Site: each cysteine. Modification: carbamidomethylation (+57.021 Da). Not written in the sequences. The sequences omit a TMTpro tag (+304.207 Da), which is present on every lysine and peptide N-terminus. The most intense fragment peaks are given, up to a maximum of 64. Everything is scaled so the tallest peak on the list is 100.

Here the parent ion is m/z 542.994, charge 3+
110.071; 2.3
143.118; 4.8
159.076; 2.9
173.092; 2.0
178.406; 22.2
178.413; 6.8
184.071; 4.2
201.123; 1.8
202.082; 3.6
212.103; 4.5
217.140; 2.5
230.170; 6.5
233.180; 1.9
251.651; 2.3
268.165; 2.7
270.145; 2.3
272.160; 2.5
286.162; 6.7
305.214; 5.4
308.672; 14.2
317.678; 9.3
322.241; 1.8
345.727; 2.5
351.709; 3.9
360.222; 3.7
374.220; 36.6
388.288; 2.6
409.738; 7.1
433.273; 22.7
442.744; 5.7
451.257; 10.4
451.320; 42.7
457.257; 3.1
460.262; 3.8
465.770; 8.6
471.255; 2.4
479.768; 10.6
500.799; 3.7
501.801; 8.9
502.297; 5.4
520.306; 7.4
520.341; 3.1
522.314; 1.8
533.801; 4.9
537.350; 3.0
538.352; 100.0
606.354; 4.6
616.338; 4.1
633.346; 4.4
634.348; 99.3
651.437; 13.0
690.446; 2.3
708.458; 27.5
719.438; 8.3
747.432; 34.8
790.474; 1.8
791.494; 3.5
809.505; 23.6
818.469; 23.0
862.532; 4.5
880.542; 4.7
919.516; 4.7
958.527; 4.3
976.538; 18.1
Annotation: y1 (451.320); y2 (538.352); y3 (651.437); y4 (708.458); y5 (809.505); y6 (880.542); b1 (433.273); b2 (520.306); b3 (634.348); b4 (747.432); b5 (818.469); b6 (919.516); b7 (976.538); y2-H2O (520.341); y4-H2O (690.446); y4-H2O^2 (345.727); y5-H2O (791.494); y6-H2O (862.532); b2-H2O (502.297); b3-H2O (616.338); b7-H2O (958.527); a3 (606.354); a4 (719.438); a5 (790.474); int. TG (159.076); int. AT (173.092); int. SN-H2O (184.071); int. LS (201.123); int. SN (202.082); int. TGL (272.160); whole tag (305.214)
Top hit: QSNLATGLSK (confident, 99%)
Elemental formula: C58[13C]14H125N15[15N]4O22
Monoisotopic mass: 1625.9598 Da
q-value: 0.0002
Protein match: SH3 domain-containing protein 19 (SH3D19, Q5HYK7)
Species: Homo sapiens
Measured neutral mass: 1625.960 Da
Stretches of unproven order: none

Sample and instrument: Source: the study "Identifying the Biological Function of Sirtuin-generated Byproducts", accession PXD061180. The specimen is from Homo sapiens. Experimental condition: strain: HCT116; material: cell lysate; extract: soluble fraction after 48-58 °C heat gradient; multiplexed treatments: water control, O-acetyl-ADP-ribose, ADP-ribose, nicotinamide, NAD, AMP (1 mM each). Digestion enzyme: trypsin. Fragmentation was carried out by HCD, with Orbitrap Fusion Lumos as the instrument.